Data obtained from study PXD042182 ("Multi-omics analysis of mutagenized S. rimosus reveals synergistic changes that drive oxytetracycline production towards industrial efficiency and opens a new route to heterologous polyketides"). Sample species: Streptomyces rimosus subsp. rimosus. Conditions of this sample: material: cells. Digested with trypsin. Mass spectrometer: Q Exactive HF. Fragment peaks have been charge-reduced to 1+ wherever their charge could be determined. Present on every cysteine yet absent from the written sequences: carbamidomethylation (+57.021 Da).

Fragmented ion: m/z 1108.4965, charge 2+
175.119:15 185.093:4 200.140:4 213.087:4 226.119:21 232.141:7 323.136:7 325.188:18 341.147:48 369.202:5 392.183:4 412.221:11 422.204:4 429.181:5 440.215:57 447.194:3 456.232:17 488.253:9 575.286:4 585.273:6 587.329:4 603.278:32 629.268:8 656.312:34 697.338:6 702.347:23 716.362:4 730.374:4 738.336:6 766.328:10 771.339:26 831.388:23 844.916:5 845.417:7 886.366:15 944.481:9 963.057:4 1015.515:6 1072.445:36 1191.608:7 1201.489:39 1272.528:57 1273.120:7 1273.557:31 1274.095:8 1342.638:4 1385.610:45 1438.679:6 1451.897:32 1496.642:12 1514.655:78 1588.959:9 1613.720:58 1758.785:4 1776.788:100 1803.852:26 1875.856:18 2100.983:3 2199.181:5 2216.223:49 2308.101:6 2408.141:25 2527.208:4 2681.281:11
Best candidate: DPQVYVEIAEWDDAESHGR (99%)
Molecular formula: C96H138N26O35
Mass error: -1.5 ppm
Bond coverage: 18 of 18
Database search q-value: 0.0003
From protein: Long-chain-fatty-acid--CoA ligase (lcfB1, A0ABY3YSN3)
Taxon: Streptomyces rimosus
Observed mass: 2214.978 Da
Residues the ladder does not order: none
Interpreted peaks:
175.119 y1
185.093 a2
213.087 b2
226.119 internal PQ
232.141 y2
323.136 b3-H2O
325.188 internal PQV
341.147 b3
369.202 y3
392.183 internal YVE
412.221 a4
422.204 b4-H2O
440.215 b4
456.232 y4
488.253 internal PQVY
575.286 a5
585.273 y5
603.278 b5
656.312 y6
702.347 b6
716.362 internal PQVYVE
771.339 y7
831.388 b7
886.366 y8
944.481 b8
1015.515 b9
1072.445 y9
1201.489 y10
1272.528 y11
1385.610 y12
1496.642 y13-H2O
1514.655 y13
1613.720 y14
1758.785 y15-H2O
1776.788 y15
1875.856 y16
2100.983 y18